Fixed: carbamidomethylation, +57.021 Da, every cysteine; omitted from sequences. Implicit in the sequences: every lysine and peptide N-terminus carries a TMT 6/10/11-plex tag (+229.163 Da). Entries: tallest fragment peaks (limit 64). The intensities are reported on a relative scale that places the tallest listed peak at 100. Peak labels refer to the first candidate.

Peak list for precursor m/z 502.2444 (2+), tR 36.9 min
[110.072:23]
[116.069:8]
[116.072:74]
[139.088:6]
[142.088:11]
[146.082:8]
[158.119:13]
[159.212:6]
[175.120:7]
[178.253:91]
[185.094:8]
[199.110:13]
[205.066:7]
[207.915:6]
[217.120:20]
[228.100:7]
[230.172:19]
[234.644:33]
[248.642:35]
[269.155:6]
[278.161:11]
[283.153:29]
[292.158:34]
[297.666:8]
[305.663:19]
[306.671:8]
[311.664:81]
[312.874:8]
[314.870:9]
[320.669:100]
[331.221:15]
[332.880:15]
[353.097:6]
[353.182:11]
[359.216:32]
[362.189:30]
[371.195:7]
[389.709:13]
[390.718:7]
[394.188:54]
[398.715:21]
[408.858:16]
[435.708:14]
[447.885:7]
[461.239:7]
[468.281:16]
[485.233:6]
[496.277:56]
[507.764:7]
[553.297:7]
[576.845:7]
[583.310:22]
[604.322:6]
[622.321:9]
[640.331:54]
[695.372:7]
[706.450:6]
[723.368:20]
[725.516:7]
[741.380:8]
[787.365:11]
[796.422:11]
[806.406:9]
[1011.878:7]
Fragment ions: 110.072: immonium H, 116.072: y1+, 199.110: y2-H2O+, 205.066: int. GM(ox), 217.120: y2+, 230.172: intact tag, 311.664: b4-H2O++, 320.669: b4++, 331.221: a1+, 359.216: b1+, 394.188: b5++, 435.708: b6-H2O++, 468.281: a2+, 496.277: b2+, 583.310: b3+, 622.321: b4-H2O+, 640.331: b4+, 723.368: b5-CH4SO+, 787.365: b5+
Peptide call: EHSGM(ox)TP
Assignment confidence: confident, 99%
Mods: oxidation on M5
Precursor mass error: +9.9 ppm
Backbone bonds with an ion: 6 of 6
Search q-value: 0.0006
Specificity: one end was not made by the enzyme
Order not fixed by the main ion series: none

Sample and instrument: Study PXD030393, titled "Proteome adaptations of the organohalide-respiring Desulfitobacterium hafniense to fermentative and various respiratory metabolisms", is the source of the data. Sample species: Desulfitobacterium hafniense DCB-2. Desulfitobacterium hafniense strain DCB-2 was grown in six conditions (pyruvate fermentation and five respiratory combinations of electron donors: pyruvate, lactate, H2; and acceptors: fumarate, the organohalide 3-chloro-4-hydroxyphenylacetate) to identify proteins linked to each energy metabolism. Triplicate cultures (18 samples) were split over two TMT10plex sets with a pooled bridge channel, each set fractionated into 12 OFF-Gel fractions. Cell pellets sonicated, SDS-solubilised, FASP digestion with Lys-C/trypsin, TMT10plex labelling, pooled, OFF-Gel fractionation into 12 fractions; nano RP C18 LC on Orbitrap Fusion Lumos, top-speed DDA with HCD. Conditions of this sample: strain: DCB-2; material: cells; extract: OFF-Gel peptide fraction; fraction: 04. enzyme=trypsin. Instrument: Orbitrap Fusion Lumos (fragmentation by HCD).